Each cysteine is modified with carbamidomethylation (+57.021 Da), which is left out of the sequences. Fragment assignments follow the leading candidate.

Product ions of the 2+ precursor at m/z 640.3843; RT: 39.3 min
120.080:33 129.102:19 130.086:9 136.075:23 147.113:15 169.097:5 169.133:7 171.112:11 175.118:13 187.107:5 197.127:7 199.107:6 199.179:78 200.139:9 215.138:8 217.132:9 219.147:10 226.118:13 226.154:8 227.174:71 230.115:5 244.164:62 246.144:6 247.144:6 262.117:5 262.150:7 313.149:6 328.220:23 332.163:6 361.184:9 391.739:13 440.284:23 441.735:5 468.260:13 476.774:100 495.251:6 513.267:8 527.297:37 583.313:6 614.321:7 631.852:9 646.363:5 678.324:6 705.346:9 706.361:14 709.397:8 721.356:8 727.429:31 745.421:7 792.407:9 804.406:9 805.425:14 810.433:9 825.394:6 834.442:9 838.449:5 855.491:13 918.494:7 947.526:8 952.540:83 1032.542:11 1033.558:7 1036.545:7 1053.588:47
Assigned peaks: 129.102 y1-H2O; 130.086 y1-NH3; 147.113 y1; 169.133 internal-PV-CO; 171.112 internal-TP-CO; 197.127 internal-PV; 199.107 internal-TP; 199.179 a2; 215.138 internal-IT; 226.118 internal-PQ; 226.154 y2-H2O; 227.174 b2; 244.164 y2; 313.149 internal-PQS; 328.220 b3; 440.284 y4; 468.260 y9-NH3^2; 476.774 y9^2; 513.267 internal-PQSSL; 527.297 y10^2; 727.429 y7; 855.491 y8; 952.540 y9; 1053.588 y10
Candidates, best first:
* IITPQSSLPVPK 0.99
Mods: none; Error: -0.5 ppm; Source protein: Serine/threonine-protein kinase unc-51 (unc-51, Q23023); Residues: 301-312; Organism: Caenorhabditis elegans; Order not fixed by the main ion series: S6-L8, P9-V10

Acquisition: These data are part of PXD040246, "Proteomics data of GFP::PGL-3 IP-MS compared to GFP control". Species sampled: Caenorhabditis elegans. Recorded for this sample: material: embryos; treatment: heat stress (26 °C); extract: GFP-Trap immunoprecipitation. Proteolytic enzyme: trypsin. Fragmentation: HCD; instrument: Orbitrap Exploris 480.